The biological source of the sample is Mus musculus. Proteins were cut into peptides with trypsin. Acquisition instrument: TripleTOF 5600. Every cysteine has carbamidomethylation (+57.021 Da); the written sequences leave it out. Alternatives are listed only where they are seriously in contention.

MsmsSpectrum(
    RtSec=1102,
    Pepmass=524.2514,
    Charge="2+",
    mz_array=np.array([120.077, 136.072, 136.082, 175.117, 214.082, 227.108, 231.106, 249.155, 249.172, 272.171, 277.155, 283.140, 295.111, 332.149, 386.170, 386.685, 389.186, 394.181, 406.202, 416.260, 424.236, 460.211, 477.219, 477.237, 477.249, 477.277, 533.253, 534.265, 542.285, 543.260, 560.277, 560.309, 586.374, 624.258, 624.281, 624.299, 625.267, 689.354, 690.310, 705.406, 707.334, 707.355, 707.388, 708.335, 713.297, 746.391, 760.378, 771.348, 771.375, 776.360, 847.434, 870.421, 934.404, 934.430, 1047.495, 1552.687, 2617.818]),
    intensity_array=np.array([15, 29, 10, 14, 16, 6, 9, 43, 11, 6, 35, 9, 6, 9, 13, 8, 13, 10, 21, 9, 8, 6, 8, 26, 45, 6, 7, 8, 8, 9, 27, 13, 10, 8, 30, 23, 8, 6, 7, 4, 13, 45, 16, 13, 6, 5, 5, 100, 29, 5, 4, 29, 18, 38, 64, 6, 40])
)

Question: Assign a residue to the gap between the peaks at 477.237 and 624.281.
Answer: The spacing comes out at 147.044. That corresponds to methionine (M) with oxidation, residue mass 147.035.

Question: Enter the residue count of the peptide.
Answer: Residue count: 9.

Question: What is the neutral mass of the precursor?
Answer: 1046.488 Da, which is the difference m/z − 1.00728 multiplied by 2.

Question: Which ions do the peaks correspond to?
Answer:
m/z 175.117: y1
m/z 406.202: y4
m/z 477.237: y5
m/z 624.281: y6
m/z 771.348: y7
m/z 386.170: y7++
m/z 934.404: y8
m/z 277.155: b2
m/z 332.149: y3-NH3
m/z 460.211: y5-NH3
m/z 560.277: y6-CH4SO
m/z 249.155: a2
m/z 136.072: Y immonium

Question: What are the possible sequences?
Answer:
1. IYFM[+15.9949]AGSSR | 99%

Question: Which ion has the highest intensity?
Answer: The peak at m/z 771.348 is y7: the last 7 residues (FMAGSSR), charge 1+.

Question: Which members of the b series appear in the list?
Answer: b2.